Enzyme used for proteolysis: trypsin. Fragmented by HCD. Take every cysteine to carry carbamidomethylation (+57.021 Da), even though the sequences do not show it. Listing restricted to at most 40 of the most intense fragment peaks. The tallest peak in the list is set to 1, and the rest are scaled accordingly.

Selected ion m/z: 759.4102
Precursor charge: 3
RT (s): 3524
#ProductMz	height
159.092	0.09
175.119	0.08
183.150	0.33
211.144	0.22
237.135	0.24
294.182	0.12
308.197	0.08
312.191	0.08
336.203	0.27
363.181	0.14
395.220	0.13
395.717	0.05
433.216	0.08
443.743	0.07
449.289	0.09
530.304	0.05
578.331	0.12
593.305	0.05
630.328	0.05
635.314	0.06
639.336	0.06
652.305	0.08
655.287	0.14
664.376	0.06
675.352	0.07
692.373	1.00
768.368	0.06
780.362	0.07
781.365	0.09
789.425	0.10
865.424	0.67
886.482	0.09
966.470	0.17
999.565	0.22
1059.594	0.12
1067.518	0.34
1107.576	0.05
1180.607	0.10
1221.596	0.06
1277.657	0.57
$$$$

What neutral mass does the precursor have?
Result 2275.209 Da; calc: (m/z − 1.00728) × 3.

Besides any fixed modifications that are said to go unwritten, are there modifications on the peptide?
Negative.

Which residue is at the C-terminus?
Arginine, i.e. R.

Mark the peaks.
y1 175.119, y3 363.181, y5 655.287, y6 768.368, y7 865.424, y7++ 433.216, y8 966.470, y9 1067.518, y10 1180.607, y11 1277.657, y11++ 639.336, b2 237.135, b3 336.203, b4 449.289, b5 578.331, b6 692.373, b7 789.425, b7++ 395.220, b8 886.482, b8++ 443.743, b9 999.565, y11-H2O++ 630.328, b6-NH3 675.352, a6 664.376, int. PI-CO 183.150, int. PI 211.144, int. PLT-H2O 294.182, int. PPI 308.197, int. PLT 312.191

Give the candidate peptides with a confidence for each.
  VHVIENPPIPLTTPIYEGMR (prob. 99%)

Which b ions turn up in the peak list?
b2, b3, b4, b5, b6, b7, b8 and b9.

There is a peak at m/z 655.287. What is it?
You are looking at y5 at m/z 655.287, which corresponds to the last 5 residues (YEGMR), charge 1+.

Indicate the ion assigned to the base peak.
Peak m/z 692.373 -> b6: the first 6 residues (VHVIEN), charge 1+.

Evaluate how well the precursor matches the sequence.
m/z (calc) = 759.4084; error = +2.3 ppm.